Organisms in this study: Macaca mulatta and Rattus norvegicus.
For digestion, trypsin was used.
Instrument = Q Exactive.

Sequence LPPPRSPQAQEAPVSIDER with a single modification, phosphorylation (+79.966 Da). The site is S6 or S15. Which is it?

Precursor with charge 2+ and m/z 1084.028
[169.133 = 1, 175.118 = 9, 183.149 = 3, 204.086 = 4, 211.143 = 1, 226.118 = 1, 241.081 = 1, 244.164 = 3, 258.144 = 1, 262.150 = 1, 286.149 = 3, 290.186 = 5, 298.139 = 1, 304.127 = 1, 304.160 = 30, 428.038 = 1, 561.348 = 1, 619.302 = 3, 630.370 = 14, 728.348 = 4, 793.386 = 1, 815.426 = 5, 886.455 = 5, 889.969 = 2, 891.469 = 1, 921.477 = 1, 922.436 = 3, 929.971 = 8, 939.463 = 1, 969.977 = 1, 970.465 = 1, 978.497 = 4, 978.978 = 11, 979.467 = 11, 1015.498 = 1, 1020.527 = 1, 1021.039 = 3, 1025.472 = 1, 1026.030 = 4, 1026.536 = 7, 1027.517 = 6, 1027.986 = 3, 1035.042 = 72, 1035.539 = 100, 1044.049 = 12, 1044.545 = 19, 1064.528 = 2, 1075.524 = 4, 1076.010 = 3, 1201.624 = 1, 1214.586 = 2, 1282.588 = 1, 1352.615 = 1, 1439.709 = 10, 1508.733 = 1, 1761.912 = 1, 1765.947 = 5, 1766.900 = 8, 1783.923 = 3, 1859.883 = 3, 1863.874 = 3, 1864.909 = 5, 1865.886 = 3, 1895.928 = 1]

Answer: S6 (LPPPRS[+79.9663]PQAQEAPVSIDER). The fragment evidence, y7 at 815.426, y8 at 886.455 and y13 at 1439.709, agrees with S6 but not with S15.

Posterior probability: 99%
Annotated peaks: 175.118 is y1; 304.160 is y2; 619.302 is y5; 815.426 is y7; 886.455 is y8; 1015.498 is y9; 1214.586 is y11; 1439.709 is y13; 1859.883 is y16; 978.978 is y17++; 211.143 is b2; 561.348 is b5; 728.348 is b6; 1352.615 is b12; 1863.874 is b17; 286.149 is y2-H2O; 1508.733 is y14-H3PO4; 1761.912 is y16-H3PO4; 929.971 is y17-H3PO4++; 970.465 is y17-NH3++; 978.497 is y18-H3PO4++; 290.186 is b3-H2O; 630.370 is b6-H3PO4; 1765.947 is b17-H3PO4; 183.149 is a2; 1035.042 is prec-H3PO4++; 1075.524 is prec-NH3++; 226.118 is int PQ; 298.139 is int EAP; 1035.539 is prec-H3PO4++ isotope